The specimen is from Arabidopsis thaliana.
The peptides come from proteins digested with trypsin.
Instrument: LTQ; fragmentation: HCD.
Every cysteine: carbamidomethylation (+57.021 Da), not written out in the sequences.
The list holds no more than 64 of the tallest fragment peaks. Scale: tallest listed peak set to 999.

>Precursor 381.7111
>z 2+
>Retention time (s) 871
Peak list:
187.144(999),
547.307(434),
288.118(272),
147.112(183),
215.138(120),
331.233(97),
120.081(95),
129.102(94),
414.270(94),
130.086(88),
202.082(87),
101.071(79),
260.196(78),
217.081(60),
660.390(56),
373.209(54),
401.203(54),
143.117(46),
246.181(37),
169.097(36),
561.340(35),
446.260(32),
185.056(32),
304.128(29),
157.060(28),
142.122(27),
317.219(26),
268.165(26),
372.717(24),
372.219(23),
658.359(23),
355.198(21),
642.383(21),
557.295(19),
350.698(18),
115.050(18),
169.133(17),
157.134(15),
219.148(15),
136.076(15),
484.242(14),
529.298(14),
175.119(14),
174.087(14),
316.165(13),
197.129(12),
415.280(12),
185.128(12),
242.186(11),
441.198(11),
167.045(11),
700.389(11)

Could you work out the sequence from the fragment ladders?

Neutral mass 761.408 Da (precursor m/z 381.7111, 2+).

From a start of water plus a proton (19.018), the y ions read from the C-terminal end:
y1 147.112: +128.094 = K
y2 246.181: +99.069 = V
y3 317.219: +71.038 = A
y4 414.270: +97.051 = P
y5 561.340: +147.070 = F
Subtracting the last y ion from MH+: 201.07 = possibly N + S (order not shown)

The steps fix [201.07 Da]FPAVK, where a mass stands for residues that they leave open.

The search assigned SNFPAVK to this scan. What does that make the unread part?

201.07 Da is SN, whose residues add up to 201.075.
The whole peptide comes to 761.407 Da, against 761.408 measured.

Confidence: 99%
Explained peaks: 147.112 = y1, 120.081 = imm F, 129.102 = y1-H2O, 414.270 = y4, 130.086 = y1-NH3, 202.082 = b2, 246.181 = y2, 561.340 = y5, 185.056 = b2-NH3, 317.219 = y3, 658.359 = y6-NH3, 174.087 = a2